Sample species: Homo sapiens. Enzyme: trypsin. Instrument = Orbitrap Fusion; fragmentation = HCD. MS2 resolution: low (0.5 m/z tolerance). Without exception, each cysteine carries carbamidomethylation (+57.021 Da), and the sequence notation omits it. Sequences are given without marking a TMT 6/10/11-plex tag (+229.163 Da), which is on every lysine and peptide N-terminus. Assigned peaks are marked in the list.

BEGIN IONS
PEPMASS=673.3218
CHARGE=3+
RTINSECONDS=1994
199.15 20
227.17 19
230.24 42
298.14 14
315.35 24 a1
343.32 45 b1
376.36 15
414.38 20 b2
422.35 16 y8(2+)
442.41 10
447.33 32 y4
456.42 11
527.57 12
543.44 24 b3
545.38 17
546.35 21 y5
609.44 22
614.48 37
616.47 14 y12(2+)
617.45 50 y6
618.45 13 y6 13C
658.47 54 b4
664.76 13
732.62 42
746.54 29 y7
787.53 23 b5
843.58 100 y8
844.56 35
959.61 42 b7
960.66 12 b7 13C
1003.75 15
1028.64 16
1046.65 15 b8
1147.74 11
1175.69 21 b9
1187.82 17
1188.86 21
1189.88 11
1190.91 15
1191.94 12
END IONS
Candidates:
1) LAEDEGDSEPEAVGQSR (99%)
Modifications: only the fixed ones
Precursor error: -0.2 ppm
Matched intensity: 56%
Cleavages seen: 12 of 16
Taxon: Homo sapiens